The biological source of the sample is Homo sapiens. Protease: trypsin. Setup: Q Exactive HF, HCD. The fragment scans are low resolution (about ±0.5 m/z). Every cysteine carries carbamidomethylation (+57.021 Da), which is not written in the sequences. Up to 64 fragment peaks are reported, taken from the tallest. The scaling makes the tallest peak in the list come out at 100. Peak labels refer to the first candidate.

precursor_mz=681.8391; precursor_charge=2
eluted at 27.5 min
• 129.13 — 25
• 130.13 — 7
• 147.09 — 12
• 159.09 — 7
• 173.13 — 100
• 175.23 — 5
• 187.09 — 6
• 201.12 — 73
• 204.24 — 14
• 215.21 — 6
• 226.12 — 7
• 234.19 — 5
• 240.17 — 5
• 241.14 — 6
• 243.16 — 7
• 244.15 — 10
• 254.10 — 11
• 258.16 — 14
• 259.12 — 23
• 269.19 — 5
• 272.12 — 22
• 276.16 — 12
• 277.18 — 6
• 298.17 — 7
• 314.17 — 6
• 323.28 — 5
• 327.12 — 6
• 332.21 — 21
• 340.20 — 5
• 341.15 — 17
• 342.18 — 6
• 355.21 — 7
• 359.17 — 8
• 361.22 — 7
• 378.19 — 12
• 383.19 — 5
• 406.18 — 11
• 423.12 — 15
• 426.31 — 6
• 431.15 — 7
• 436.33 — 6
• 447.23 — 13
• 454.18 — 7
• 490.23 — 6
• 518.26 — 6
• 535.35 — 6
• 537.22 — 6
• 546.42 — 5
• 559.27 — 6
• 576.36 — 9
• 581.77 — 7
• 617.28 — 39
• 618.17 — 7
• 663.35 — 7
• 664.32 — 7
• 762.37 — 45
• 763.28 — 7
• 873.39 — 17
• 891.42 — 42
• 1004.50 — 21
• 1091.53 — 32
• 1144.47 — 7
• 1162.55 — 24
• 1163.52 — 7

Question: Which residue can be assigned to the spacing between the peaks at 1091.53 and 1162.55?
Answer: The residue mass of alanine (A) is 71.04, which matches the gap of 71.02.

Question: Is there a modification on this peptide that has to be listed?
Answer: Negative.

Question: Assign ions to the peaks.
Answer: [(129.13, "y1-H2O"), (147.09, "y1"), (173.13, "a2"), (187.09, "y2-NH3"), (201.12, "b2"), (204.24, "y2"), (244.15, "a3"), (254.10, "b3-H2O"), (272.12, "b3"), (314.17, "y3-H2O"), (332.21, "y3"), (341.15, "b4-H2O"), (359.17, "b4"), (447.23, "y4"), (454.18, "b5-H2O"), (546.42, "y10²⁺"), (559.27, "y5-NH3"), (576.36, "y5"), (581.77, "y11²⁺"), (762.37, "y7"), (763.28, "y7 M+1"), (873.39, "y8-H2O"), (891.42, "y8"), (1004.50, "y9"), (1091.53, "y10"), (1144.47, "y11-H2O"), (1162.55, "y11"), (1163.52, "y11 M+1")]

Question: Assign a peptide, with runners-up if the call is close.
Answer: SLASLEGEEDKGK
Reliability: 99%

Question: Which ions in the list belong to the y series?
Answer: y1, y2, y3, y4, y5, y7, y8, y9, y10 and y11.

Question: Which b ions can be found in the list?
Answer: b2, b3 and b4.

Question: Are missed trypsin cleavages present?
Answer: 1 in total, after K11.

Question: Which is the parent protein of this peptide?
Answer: A-kinase anchor protein 1, mitochondrial (AKAP1, Q92667), residues 235 to 247.